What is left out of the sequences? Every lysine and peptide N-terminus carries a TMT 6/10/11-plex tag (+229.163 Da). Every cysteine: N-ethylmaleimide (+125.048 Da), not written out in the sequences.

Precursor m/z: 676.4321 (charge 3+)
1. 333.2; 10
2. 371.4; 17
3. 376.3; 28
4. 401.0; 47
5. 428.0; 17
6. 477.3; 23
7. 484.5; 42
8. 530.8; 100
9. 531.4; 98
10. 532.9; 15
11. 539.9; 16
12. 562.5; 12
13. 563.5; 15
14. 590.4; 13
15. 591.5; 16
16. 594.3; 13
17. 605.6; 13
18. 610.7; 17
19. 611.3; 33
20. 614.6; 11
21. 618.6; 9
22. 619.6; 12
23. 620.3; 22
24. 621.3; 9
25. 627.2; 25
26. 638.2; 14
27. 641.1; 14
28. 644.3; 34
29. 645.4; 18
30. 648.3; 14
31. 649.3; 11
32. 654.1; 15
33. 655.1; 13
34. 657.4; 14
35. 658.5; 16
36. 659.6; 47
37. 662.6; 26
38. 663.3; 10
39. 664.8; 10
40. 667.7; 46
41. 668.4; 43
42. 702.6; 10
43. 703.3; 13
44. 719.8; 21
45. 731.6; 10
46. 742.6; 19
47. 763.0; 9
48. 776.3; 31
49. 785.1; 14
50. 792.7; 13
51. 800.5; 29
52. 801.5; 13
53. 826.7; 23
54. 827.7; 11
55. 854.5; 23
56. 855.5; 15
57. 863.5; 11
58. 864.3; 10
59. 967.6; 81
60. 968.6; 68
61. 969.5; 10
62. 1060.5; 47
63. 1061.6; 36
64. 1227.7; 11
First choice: FPVAPLIPYPLITK
Assignment confidence: 99%
Molecular formula: C96[13C]8H165N17[15N]2O21
Theoretical neutral mass: 2026.2637 Da
Mass error: +5.3 ppm
Matched intensity: 41%
Backbone bonds with an ion: 8 of 13
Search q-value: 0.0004
Protein match: RNA-binding protein 25 (Rbm25, B2RY56)
Protein positions: 247-260
Taxon: Mus musculus
Neutral mass: 2026.274 Da
Order not shown by the fragments: F1-L6
Fragment matches: 376.3 is y1; 477.3 is y2; 590.4 is y3; 800.5 is y5; 401.0 is y5^2+; 1060.5 is y7; 530.8 is y7^2+; 854.5 is b6; 967.6 is b7; 484.5 is b7^2+; 532.9 is b8^2+; 1227.7 is b9; 614.6 is b9^2+; 663.3 is b10^2+; 776.3 is b12^2+; 654.1 is b10-H2O^2+; 644.3 is y9^2+ or b4; 801.5 is y5 iso1; 855.5 is b6 iso1; 1061.6 is y7 iso1

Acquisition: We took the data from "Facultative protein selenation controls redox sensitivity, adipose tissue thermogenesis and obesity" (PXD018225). Species of origin: Mus musculus. Enzyme: trypsin. These are CID spectra acquired on LTQ Orbitrap Velos. Expect fragment mass errors of up to 0.5 m/z.